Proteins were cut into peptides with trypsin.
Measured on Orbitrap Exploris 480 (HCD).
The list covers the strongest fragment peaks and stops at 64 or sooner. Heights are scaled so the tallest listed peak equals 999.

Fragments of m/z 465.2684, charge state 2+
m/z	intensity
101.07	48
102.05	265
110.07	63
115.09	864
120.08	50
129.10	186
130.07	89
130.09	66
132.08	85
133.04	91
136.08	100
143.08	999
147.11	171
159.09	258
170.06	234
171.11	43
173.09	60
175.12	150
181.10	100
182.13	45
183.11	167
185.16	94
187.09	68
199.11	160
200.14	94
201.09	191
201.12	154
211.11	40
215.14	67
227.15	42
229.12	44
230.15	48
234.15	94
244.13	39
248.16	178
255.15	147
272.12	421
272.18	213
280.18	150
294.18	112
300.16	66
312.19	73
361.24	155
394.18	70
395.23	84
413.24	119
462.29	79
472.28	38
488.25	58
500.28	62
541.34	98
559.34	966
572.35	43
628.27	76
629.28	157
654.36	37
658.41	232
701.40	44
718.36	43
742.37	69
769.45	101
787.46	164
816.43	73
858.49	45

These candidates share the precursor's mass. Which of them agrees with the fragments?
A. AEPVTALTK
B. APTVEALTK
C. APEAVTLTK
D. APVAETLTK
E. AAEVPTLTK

Best fit: E
Series b and y, matched ions: 5 for A, 4 for B, 5 for C, 5 for D and 11 for E.

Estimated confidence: 0.99
Peak annotations:
  147.11 y1
  248.16 y2
  361.24 y3
  462.29 y4
  559.34 y5
  280.18 y5++
  658.41 y6
  787.46 y7
  858.49 y8
  143.08 b2
  272.12 b3
  129.10 y1-H2O
  130.09 y1-NH3
  230.15 y2-H2O
  541.34 y5-H2O
  769.45 y7-H2O
  115.09 a2
  244.13 a3
  171.11 int(PT-CO)
  173.09 int(AE-CO)
  181.10 int(PT-H2O)
  199.11 int(PT)
  201.09 int(AE)
  201.12 int(EV-CO)
  211.11 int(EV-H2O)
  215.14 int(TL)
  229.12 int(EV)
  294.18 int(PTL-H2O)
  300.16 int(AEV)
  312.19 int(PTL)
  413.24 int(PTLT)
  102.05 immonium E